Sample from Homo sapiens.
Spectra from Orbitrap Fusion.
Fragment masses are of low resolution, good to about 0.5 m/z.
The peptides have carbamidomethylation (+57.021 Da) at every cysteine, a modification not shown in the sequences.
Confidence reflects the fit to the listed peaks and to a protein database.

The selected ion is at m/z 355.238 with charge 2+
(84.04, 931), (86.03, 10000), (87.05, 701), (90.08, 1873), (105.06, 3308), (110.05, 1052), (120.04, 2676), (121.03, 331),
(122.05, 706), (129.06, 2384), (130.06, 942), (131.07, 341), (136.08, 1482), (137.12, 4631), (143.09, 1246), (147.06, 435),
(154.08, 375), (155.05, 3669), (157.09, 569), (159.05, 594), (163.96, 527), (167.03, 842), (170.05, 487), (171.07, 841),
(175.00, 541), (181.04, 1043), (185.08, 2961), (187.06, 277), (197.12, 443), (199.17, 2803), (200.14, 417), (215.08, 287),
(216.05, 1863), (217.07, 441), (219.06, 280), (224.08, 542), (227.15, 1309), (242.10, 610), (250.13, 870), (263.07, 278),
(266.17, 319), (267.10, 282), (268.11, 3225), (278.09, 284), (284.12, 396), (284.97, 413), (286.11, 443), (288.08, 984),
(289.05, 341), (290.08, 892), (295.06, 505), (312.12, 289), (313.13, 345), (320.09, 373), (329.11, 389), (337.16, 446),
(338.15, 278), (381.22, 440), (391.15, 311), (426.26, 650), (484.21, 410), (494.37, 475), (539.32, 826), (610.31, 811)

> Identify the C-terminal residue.
Lysine [K].

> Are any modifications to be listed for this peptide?
Yes, it is modified: a heavy SILAC label on K7.

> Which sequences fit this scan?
{"VALSALK[Label:13C(6)15N(2)]": "99%"}

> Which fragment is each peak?
86.03 [imm L/I], 137.12 [y1-H2O], 155.05 [y1], 268.11 [y2], 143.09 [a2], 250.13 [y2-H2O], 171.07 [b2], 539.32 [y5], 610.31 [y6], 426.26 [y4], 284.12 [b3], 266.17 [b3-H2O]

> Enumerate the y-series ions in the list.
y1, y2, y4, y5 and y6.

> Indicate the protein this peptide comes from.
Rho-related GTP-binding protein RhoF (RHOF, Q9HBH0), residues 191 to 197.

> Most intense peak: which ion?
m/z 86.03 = imm L/I; the immonium ion of leucine or isoleucine.

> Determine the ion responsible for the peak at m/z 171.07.
The ion at m/z 171.07 is b2, corresponding to the first 2 residues (VA), charge 1+.